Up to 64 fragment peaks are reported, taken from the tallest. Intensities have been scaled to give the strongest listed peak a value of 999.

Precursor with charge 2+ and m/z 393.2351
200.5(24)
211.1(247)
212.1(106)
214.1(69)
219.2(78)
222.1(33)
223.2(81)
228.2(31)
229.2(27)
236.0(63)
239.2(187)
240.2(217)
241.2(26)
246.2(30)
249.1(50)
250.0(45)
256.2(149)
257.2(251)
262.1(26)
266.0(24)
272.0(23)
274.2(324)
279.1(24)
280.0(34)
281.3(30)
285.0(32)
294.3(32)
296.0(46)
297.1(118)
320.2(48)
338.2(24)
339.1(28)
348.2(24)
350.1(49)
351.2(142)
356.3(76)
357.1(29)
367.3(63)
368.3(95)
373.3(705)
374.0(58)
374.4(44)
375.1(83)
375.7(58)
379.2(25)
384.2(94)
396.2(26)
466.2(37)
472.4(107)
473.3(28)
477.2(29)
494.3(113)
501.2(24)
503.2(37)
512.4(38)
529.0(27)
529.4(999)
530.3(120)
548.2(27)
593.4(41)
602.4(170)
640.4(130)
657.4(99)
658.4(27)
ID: QKPTGVR, probability 40% or KKEGPAR, probability 35%
The fragments do not clearly separate these candidates.
Precursor neutral mass: 784.456 Da
Fragment matches under the best match: {"b2-H2O": 239.2, "b2-NH3": 240.2, "y2-H2O or y5-H2O(2+)": 256.2, "b2": 257.2, "y2": 274.2, "prec-H2O(2+)": 384.2, "b5-H2O": 494.3, "y5": 529.4, "y5 13C": 530.3, "b6-H2O": 593.4, "y6-NH3": 640.4, "y6": 657.4, "y6 13C": 658.4}

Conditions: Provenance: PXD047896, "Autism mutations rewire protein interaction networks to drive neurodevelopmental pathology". Source organism: Homo sapiens. Recorded for this sample: method: Orbitrap Fusion Lumos, label-free. Proteins were digested with trypsin. Fragmentation was carried out by HCD. Expect fragment mass errors of up to 0.5 m/z.